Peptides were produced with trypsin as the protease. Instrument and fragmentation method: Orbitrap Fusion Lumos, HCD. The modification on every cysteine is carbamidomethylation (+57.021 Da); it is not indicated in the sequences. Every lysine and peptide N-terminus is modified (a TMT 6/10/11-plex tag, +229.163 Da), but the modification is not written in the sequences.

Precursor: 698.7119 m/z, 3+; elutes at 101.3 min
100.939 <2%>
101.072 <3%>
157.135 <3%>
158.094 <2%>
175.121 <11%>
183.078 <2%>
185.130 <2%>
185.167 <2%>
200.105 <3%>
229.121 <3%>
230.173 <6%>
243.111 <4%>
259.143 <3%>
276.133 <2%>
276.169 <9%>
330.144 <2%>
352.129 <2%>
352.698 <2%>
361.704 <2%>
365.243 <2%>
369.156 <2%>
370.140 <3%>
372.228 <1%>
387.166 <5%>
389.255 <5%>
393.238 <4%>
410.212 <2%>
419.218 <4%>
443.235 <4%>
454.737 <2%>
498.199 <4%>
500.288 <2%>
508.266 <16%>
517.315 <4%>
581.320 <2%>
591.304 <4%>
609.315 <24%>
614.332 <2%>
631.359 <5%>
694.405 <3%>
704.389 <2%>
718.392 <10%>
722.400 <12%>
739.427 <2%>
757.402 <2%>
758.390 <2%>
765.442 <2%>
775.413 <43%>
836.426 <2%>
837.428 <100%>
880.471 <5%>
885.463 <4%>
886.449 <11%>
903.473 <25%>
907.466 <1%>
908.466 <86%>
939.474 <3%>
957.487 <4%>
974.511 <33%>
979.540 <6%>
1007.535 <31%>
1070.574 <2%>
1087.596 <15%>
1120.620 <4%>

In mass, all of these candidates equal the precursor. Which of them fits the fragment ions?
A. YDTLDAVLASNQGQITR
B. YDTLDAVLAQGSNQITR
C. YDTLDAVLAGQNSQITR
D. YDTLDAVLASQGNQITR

It's B: YDTLDAVLAQGSNQITR. b and y ions matched: 15 for A, 18 for B, 16 for C and 16 for D.

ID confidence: near certain, 99%
Assignments: [(175.121, "y1"), (276.169, "y2"), (389.255, "y3"), (517.315, "y4"), (631.359, "y5"), (718.392, "y6"), (775.413, "y7"), (903.473, "y8"), (974.511, "y9"), (1087.596, "y10"), (393.238, "b1"), (508.266, "b2"), (609.315, "b3"), (722.400, "b4"), (837.428, "b5"), (908.466, "b6"), (1007.535, "b7"), (1120.620, "b8"), (158.094, "y1-NH3"), (259.143, "y2-NH3"), (372.228, "y3-NH3"), (500.288, "y4-NH3"), (614.332, "y5-NH3"), (757.402, "y7-H2O"), (758.390, "y7-NH3"), (885.463, "y8-H2O"), (886.449, "y8-NH3"), (443.235, "y8-H2O 2+"), (957.487, "y9-NH3"), (1070.574, "y10-NH3"), (591.304, "b3-H2O"), (704.389, "b4-H2O"), (365.243, "a1"), (581.320, "a3"), (694.405, "a4"), (880.471, "a6"), (979.540, "a7"), (157.135, "int. LA-CO"), (185.130, "int. LA"), (200.105, "int. AQ"), (229.121, "int. LD"), (243.111, "int. NQ"), (330.144, "int. SNQ"), (387.166, "int. QGSN"), (101.072, "immonium Q"), (230.173, "cleaved tag")]